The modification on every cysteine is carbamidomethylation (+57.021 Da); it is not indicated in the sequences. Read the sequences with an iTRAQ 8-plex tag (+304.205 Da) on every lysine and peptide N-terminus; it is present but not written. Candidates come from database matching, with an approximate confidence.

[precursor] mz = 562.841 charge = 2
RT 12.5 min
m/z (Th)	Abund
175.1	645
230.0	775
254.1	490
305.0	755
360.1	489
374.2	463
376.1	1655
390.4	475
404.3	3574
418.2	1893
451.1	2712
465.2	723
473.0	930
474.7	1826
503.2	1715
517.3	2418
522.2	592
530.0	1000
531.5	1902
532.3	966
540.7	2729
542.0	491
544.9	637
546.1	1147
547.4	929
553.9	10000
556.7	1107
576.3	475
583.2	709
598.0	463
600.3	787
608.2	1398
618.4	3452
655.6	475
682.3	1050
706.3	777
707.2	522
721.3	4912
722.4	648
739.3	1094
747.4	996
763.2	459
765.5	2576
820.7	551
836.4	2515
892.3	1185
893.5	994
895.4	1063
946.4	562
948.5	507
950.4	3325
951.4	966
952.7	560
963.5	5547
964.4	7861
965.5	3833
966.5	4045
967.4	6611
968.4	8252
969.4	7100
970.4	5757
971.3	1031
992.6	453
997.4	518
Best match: VITFANR
How sure: near certain, 98%
Next best: n/a
PTMs: only the fixed ones; Share of listed intensity explained: 32%; Protein match: U3 small nucleolar ribonucleoprotein protein IMP4 (IMP4, P53941); Protein positions: 221-227; Observed mass: 1123.667 Da; Stretches of unproven order: none
Peak assignments:
175.1 → y1
254.1 → y4++
360.1 → y3
376.1 → a1
404.3 → b1
517.3 → b2
553.9 → p-H2O++
600.3 → b3-H2O
608.2 → y5
618.4 → b3
721.3 → y6
722.4 → y6 M+1
747.4 → b4-H2O
765.5 → b4
836.4 → b5
950.4 → b6
951.4 → b6 M+1

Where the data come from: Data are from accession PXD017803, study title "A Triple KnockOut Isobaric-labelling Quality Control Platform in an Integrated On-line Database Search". Sample from Saccharomyces cerevisiae. The study presents a quality control platform for isobaric-tag (TMTpro) quantification built on a Triple Knock-Out yeast digest standard, in which knockout channels reveal ratio compression from ion interference. Labelled standard digests are acquired with different acquisition methods to compare interference and instrument performance. Cleavage enzyme: trypsin. The method of fragmentation was CID. Low-resolution MS/MS; allow 0.5 m/z on fragment masses.